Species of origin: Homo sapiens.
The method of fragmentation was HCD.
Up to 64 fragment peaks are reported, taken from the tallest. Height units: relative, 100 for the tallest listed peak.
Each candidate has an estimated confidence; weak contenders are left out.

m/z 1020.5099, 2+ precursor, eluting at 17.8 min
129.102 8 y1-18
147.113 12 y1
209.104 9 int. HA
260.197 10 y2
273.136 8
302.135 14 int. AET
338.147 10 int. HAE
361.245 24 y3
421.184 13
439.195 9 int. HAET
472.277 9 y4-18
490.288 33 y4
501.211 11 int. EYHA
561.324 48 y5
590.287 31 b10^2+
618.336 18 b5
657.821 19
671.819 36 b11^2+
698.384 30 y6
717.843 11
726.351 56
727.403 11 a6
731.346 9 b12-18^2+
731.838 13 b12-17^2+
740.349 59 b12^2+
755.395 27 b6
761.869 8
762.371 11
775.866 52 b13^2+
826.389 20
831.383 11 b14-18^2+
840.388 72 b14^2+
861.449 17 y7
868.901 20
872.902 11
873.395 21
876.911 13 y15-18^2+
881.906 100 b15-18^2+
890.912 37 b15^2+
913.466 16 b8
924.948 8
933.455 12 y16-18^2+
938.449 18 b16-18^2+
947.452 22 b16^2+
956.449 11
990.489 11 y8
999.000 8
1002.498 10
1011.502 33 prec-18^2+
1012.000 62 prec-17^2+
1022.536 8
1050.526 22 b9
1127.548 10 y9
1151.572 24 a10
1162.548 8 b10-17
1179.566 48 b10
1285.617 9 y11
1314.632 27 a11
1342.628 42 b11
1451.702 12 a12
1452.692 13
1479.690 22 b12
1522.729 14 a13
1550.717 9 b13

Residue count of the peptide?
17 residues long.

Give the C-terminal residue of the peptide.
Lysine, i.e. K.

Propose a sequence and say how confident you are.
* RLNFSHGTHEYHAETIK, probability 99%

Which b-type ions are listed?
b5, b6, b8, b9, b10, b11, b12, b13, b14, b15 and b16.

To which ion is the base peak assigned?
Identity of m/z 881.906: b15-18^2+ - the first 15 residues (RLNFSHGTHEYHAET), charge 2+ after loss of water.

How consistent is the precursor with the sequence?
Error in ppm: +3.9 (calculated m/z 1020.5059).

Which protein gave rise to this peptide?
Pyruvate kinase PKM (PKM, P14618), residues 73 to 89.